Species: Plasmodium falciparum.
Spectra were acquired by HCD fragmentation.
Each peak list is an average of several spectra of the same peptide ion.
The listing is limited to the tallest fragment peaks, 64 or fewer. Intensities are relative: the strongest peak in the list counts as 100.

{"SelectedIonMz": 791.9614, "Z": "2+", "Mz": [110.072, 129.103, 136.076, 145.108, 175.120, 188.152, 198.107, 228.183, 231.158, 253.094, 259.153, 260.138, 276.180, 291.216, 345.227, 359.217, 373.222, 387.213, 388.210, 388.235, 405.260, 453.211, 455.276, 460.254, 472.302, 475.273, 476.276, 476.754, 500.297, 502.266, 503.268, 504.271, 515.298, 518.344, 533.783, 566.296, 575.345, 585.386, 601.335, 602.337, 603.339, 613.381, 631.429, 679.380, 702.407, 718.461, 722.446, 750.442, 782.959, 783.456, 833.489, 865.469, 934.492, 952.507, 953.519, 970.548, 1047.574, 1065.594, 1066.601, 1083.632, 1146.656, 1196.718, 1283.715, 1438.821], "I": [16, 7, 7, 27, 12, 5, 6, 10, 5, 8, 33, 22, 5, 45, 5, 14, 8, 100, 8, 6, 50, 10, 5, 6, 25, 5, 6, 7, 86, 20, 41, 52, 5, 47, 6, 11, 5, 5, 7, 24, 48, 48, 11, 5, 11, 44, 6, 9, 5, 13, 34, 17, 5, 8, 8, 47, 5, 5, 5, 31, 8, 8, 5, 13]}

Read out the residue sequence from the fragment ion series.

With a charge of 2+, the precursor at m/z 791.9614 amounts to 1581.908 Da as a neutral molecule.

y ladder (C-terminus first), start = water + proton (19.018):
y1 291.216: +272.198 = K(+144.10)
y2 405.260: +114.044 = N
y3 518.344: +113.084 = L/I
y4 631.429: +113.085 = L/I
y5 718.461: +87.032 = S
y6 833.489: +115.028 = D
y7 970.548: +137.059 = H
y8 1083.632: +113.084 = L/I
y9 1196.718: +113.086 = L/I
From the final y ion to the whole peptide (MH+): 386.20 = a gap that may be N + Q, after taking off the terminal +144.10 (this step gives no order)

b ladder, starting at 1.007 for a proton, read from the N-terminus:
b1 259.153: +258.146 = N with the terminal +144.10
b2 387.213: +128.060 = Q
b3 500.297: +113.084 = L/I
b4 613.381: +113.084 = L/I
b5 750.442: +137.061 = H
b6 865.469: +115.027 = D
b7 952.507: +87.038 = S
b8 1065.594: +113.087 = L/I
Remaining mass between the last b ion and MH+ - H2O: 499.31 = a stretch of undetermined residues

Calculated mass 1581.908 Da; matched peptide (itraq4)-NQILHDSILNK(itraq4). Telling L from I takes more than these masses.

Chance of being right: 99%
Peak identities: imm. H (110.072) | whole tag (145.108) | a1+ (231.158) | internal-HD (253.094) | b1+ (259.153) | y1+ (291.216) | a2+ (359.217) | b2+ (387.213) | b2+ iso1 (388.210) | y2-NH3+ (388.235) | y2+ (405.260) | internal-LHDS (453.211) | a3+ (472.302) | b7++ (476.754) | b3+ (500.297) | y3+ (518.344) | a4+ (585.386) | b4+ (613.381) | y4+ (631.429) | y5+ (718.461) | a5+ (722.446) | b5+ (750.442) | p-H2O++ (782.959) | p-NH3++ (783.456) | y6+ (833.489) | b6+ (865.469) | b7-H2O+ (934.492) | b7+ (952.507) | y7-NH3+ (953.519) | y7+ (970.548) | b8-H2O+ (1047.574) | b8+ (1065.594) | y8-NH3+ (1066.601) | y8+ (1083.632) | y9+ (1196.718)